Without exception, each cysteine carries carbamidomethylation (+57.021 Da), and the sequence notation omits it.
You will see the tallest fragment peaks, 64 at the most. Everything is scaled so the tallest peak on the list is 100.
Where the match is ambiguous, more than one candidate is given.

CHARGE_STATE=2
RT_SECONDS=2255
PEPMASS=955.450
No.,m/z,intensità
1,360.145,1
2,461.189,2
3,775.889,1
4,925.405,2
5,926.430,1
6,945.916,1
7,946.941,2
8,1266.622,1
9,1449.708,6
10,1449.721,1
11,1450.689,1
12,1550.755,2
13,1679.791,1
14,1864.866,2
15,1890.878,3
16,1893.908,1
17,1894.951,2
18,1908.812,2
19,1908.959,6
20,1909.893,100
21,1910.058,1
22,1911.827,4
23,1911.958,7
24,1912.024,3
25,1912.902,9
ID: TEETPSPFMTDELREK, 0.60
Observed mass: 1908.885 Da
Peak identities:
360.145: b3
461.189: b4
775.889: y13^2
946.941: p-17^2
1449.708: y12
1550.755: y13
1679.791: y14
1909.893: p

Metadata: Taxonomy: Chryseobacterium nematophagum. Recorded for this sample: material: culture supernatant (secreted proteins); time: overnight culture; extract: TCA precipitation. Protease: trypsin. Mass spectrometer: timsTOF HT.